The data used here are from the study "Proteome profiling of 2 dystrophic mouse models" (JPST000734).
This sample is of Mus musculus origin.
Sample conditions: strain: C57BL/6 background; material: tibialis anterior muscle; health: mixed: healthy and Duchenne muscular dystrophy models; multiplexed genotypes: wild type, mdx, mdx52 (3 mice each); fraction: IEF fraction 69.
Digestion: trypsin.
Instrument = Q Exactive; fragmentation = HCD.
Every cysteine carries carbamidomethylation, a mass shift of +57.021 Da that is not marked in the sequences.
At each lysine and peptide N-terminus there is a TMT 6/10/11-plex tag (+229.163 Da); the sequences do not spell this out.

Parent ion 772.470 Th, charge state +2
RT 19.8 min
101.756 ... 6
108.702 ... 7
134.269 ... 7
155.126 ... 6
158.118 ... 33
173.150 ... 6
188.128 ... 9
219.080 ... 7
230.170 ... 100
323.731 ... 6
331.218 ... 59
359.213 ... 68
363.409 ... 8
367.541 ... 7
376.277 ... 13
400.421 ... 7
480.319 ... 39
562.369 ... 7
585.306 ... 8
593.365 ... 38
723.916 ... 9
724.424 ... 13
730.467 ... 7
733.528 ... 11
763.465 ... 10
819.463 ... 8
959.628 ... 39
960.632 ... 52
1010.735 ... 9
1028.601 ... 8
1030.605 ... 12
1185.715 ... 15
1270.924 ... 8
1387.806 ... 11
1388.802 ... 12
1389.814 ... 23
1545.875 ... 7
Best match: EPEPEKK
Confidence: moderate
Close rivals: none in contention
Observed mass: 1542.925 Da
Fragment assignments: y1 = 376.28 | y2 = 733.53 | y4 = 959.63 | y4 2+ = 480.32 | y6 = 1185.72 | y6 2+ = 593.37 | b1 = 359.21 | b3 = 585.31 | a1 = 331.22 | precursor-H2O 2+ = 763.47 | whole tag = 230.17